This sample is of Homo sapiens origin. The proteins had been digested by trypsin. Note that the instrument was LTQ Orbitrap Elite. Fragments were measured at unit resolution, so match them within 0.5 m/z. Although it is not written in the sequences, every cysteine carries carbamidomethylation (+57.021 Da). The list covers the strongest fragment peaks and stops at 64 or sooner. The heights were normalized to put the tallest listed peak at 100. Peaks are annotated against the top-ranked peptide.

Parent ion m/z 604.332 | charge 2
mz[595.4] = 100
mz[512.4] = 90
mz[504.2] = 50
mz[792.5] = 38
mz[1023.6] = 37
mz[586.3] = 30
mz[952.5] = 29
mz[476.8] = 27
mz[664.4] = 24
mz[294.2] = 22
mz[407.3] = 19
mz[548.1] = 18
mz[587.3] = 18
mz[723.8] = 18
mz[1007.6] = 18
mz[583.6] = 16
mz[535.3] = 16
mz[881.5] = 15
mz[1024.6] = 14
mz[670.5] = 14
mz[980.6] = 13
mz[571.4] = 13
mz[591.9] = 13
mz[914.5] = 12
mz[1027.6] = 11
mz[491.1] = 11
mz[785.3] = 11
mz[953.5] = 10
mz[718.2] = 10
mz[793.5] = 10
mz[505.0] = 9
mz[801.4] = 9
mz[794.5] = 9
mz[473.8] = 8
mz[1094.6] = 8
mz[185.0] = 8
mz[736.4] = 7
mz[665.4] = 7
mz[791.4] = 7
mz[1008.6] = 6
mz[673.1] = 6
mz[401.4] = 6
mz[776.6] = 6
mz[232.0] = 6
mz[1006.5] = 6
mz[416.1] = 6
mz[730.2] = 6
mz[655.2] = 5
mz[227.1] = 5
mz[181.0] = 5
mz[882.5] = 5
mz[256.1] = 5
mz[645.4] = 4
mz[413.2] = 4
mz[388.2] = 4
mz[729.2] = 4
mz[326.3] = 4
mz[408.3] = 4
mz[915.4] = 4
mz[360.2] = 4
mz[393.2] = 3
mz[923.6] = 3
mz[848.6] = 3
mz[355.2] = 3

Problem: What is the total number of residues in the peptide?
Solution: Length: 10 residues.

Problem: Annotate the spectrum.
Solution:
  181.0 y1
  185.0 b2
  256.1 b3
  294.2 y2
  388.2 a4
  407.3 y3
  408.3 y3 M+1
  416.1 b4
  476.8 y7++
  512.4 y8++
  535.3 y4
  595.4 parent-H2O++
  645.4 a6
  655.2 b6-H2O
  664.4 y5
  665.4 y5 M+1
  792.5 y6
  793.5 y6 M+1
  801.4 b7
  914.5 b8
  915.4 b8 M+1
  952.5 y7
  953.5 y7 M+1
  1006.5 y8-NH3
  1023.6 y8
  1024.6 y8 M+1
  1027.6 b9
  1094.6 y9

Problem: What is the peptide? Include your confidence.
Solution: {"IAACQEQILR[+6.0201]": "almost certain, 99%"}

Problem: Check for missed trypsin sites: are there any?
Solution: No.

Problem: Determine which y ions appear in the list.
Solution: y1, y2, y3, y4, y5, y6, y7, y8 and y9.

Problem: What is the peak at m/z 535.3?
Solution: m/z 535.3: y4, the last 4 residues (QILR), charge 1+.

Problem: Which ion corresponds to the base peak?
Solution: m/z 595.4 is parent-H2O++: the whole peptide after loss of water.